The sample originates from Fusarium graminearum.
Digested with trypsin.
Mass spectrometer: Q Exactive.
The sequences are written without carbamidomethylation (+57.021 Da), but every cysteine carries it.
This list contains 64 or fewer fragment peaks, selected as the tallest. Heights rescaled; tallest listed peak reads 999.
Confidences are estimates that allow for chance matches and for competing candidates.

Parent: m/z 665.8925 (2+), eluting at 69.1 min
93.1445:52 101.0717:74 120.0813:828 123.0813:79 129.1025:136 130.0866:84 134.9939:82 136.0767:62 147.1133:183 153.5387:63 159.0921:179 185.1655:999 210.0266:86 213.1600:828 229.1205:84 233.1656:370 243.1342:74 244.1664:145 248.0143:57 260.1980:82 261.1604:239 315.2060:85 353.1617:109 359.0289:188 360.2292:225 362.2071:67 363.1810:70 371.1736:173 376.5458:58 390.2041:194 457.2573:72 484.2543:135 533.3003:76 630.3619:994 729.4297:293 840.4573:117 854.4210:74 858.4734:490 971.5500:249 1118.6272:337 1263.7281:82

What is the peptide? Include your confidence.
VLFLEVPSWLK
Estimated confidence: confident, 99%

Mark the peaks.
a2 (185.1655); y5 (630.3619); imm F (120.0813); b2 (213.1600); y7 (858.4734); LF-CO internal (233.1656); y9 (1118.6272); y6 (729.4297); y8 (971.5500); LF internal (261.1604); b3 (360.2292); FLE internal (390.2041); y1 (147.1133); imm W (159.0921); PSW internal (371.1736); y1-H2O (129.1025); PSWL internal (484.2543); y7-H2O (840.4573); PSW-H2O internal (353.1617); EV internal (229.1205); y1-NH3 (130.0866); y2 (260.1980); LE internal (243.1342)